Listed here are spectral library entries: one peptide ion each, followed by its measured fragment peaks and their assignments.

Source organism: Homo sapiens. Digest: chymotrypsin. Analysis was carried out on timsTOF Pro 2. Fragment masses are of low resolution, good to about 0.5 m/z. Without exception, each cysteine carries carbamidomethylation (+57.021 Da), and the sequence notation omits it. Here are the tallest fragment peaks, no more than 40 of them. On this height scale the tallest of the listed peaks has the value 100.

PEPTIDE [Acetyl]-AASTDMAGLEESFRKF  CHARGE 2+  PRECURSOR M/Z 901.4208
BEGIN PEAKS
259.12 <23>
355.19 <53> = b4-H2O
401.17 <19>
403.23 <26>
431.18 <22>
488.23 <88> = b5
528.30 <35> = y8²⁺
536.82 <25>
557.31 <20>
577.25 <37>
578.26 <20>
597.38 <24> = y4
619.27 <19> = b6
648.36 <21>
654.28 <19>
657.85 <57> = y11²⁺
684.40 <41> = y5
690.29 <36> = b7
713.85 <28>
715.36 <24> = y12²⁺
736.36 <20>
747.32 <41> = b8
752.81 <23>
756.86 <27> = y13-H2O²⁺
777.44 <22>
809.89 <22>
810.40 <25>
813.43 <23> = y6
814.44 <54>
844.90 <29> = y15²⁺
860.39 <20> = b9
893.41 <36>
894.43 <21>
903.43 <100>
943.47 <31>
1112.54 <51> = y9
1112.56 <29>
1183.59 <31> = y10
1185.59 <19>
1430.10 <24>
END PEAKS
P(correct): 0.99

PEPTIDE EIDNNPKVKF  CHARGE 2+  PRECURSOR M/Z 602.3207
BEGIN PEAKS
215.17 <16> = a2
226.19 <15>
294.21 <16> = y2
325.26 <12>
327.12 <7>
423.77 <16> = y7²⁺
453.35 <20>
519.81 <15> = b9²⁺
520.31 <11>
523.25 <12>
528.82 <10>
537.83 <21> = y9²⁺
551.24 <16>
568.26 <16> = b5-H2O
569.25 <15>
584.83 <11>
585.33 <8>
586.27 <13> = b5
593.34 <89> = precursor-H2O²⁺
593.84 <100>
594.34 <28>
594.84 <8>
618.42 <65> = y5
619.42 <26> = y5 iso1
668.36 <13>
682.42 <8>
715.44 <11> = y6-NH3
732.45 <16> = y6
796.44 <16>
846.49 <21> = y7
847.49 <8> = y7 iso1
892.46 <12> = b8-H2O
893.45 <12>
910.46 <19> = b8
911.47 <17>
944.48 <8> = y8-NH3
945.49 <8>
961.51 <69> = y8
962.51 <25> = y8 iso1
1038.54 <7> = b9
END PEAKS
P(correct): 0.99

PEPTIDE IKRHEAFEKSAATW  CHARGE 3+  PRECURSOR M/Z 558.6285
BEGIN PEAKS
306.17 <20> = y2
309.71 <15>
360.25 <20>
368.25 <17> = b6²⁺
441.28 <15>
481.30 <15>
481.62 <14>
481.97 <15>
490.64 <14>
519.09 <18>
523.31 <19>
544.30 <17>
548.03 <18>
552.65 <50>
552.98 <77> = precursor-H2O³⁺
613.86 <22> = b10²⁺
640.37 <24> = b11-H2O²⁺
649.37 <18> = b11²⁺
649.87 <29>
655.36 <20>
671.89 <22>
676.38 <28>
684.89 <54> = b12²⁺
685.39 <27>
713.40 <14>
717.40 <30>
721.41 <46>
721.91 <32>
726.40 <16>
726.90 <48>
735.41 <60> = b6 or b13²⁺
735.43 <17>
735.91 <100>
736.41 <32>
775.43 <24>
780.90 <16> = y13²⁺
781.42 <23>
781.91 <22>
818.45 <17>
882.52 <17> = b7
END PEAKS
P(correct): 0.99